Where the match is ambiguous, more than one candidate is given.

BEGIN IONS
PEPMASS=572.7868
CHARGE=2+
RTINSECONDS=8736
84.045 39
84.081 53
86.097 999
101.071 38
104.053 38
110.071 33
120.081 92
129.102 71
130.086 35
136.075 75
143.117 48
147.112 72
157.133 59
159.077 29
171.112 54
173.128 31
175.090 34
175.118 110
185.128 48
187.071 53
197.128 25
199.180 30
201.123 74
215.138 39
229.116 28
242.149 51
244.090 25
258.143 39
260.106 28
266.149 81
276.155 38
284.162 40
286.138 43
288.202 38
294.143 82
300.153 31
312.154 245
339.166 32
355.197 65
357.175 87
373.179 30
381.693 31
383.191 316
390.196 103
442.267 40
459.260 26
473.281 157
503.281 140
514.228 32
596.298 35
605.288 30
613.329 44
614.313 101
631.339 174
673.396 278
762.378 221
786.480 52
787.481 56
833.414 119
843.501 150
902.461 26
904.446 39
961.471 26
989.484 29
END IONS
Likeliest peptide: [-17.0265]-QSLAMQLNEK
Estimated probability: 99%
Other candidates: none
Mods: cyclisation to pyroglutamate on the N-terminus
Formula: C48H81N13O17S
Theoretical neutral mass: 1143.5594 Da
Error: -0.3 ppm
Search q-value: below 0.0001
Measured neutral mass: 1143.559 Da
Order not shown by the fragments: Q1-L3
Annotated peaks:
147.112,y1
276.155,y2
390.196,y3
503.281,y4
631.339,y5
762.378,y6
381.693,y6++
833.414,y7
312.154,b3
383.191,b4
514.228,b5
129.102,y1-H2O
130.086,y1-NH3
258.143,y2-H2O
613.329,y5-H2O
614.313,y5-NH3
294.143,b3-H2O
84.045,a1
284.162,a3
355.197,a4
157.133,int(LA-CO)
173.128,int(SL-CO)
185.128,int(LA)
201.123,int(SL)
242.149,int(QL)
244.090,int(NE)
260.106,int(MQ)
84.081,immonium K-NH3
86.097,immonium L/I
101.071,immonium Q
104.053,immonium M
Probably co-isolated: ADLGLTVGQIR/2 at m/z 571.83, with y1 175.118, b2 187.071, y2 288.202, b3 300.153, b4 357.175, y4 473.281, y6 673.396, y7 786.480, y8 843.501

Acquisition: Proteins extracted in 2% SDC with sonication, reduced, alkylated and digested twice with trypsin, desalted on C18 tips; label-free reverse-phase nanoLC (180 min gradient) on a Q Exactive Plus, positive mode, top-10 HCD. Recorded for this sample: organism: Synechococcus; treatment: cyanophage infection. Protease: trypsin. How were the ions fragmented? By HCD.